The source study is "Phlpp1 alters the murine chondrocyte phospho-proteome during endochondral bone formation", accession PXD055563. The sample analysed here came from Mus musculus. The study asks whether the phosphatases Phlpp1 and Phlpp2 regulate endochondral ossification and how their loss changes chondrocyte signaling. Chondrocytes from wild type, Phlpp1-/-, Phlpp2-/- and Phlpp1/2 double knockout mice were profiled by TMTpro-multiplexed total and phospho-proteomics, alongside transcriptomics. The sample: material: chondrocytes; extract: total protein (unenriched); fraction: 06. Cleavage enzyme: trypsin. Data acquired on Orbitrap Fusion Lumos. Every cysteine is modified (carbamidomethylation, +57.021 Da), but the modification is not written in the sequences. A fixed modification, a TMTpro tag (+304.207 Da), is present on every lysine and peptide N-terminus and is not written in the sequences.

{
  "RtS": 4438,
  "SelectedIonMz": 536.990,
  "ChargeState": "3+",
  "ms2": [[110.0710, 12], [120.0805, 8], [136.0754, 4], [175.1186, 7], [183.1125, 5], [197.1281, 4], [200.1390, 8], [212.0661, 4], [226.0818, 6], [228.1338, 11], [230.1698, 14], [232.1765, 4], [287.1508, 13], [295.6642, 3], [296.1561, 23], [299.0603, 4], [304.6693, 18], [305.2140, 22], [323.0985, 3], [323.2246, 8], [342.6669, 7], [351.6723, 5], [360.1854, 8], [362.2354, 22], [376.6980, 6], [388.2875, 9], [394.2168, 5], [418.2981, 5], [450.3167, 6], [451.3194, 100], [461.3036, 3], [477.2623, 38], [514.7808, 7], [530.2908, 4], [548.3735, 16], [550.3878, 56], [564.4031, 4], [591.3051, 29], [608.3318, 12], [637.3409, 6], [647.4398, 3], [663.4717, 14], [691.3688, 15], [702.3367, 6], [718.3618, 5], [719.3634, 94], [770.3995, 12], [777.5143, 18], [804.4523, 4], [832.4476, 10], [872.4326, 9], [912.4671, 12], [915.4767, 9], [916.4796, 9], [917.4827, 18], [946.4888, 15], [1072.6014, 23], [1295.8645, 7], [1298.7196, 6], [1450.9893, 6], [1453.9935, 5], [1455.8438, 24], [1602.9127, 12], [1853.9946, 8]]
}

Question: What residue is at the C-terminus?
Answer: K (lysine).

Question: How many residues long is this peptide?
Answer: Number of residues: 9.

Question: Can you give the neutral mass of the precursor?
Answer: Result 1607.948 Da; calc: (m/z − 1.00728) × 3.

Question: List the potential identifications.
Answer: {"GDNQLNLVK": "99%"}

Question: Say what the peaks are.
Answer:
451.3194,y1
719.3634,b4
550.3878,y2
477.2623,b2
591.3051,b3
305.2140,cleaved tag
362.2354,b1
777.5143,y4
691.3688,a4
946.4888,b6
663.4717,y3
228.1338,internal LN
832.4476,b5
200.1390,internal LN-CO
702.3367,b4-NH3
804.4523,a5

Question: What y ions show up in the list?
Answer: y1, y2, y3 and y4.

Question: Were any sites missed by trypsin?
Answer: No missed cleavages.

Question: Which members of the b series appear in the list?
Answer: b1, b2, b3, b4, b5 and b6.

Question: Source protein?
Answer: Isoleucine--tRNA ligase, cytoplasmic (Iars1, Q8BU30), residues 1105 to 1113.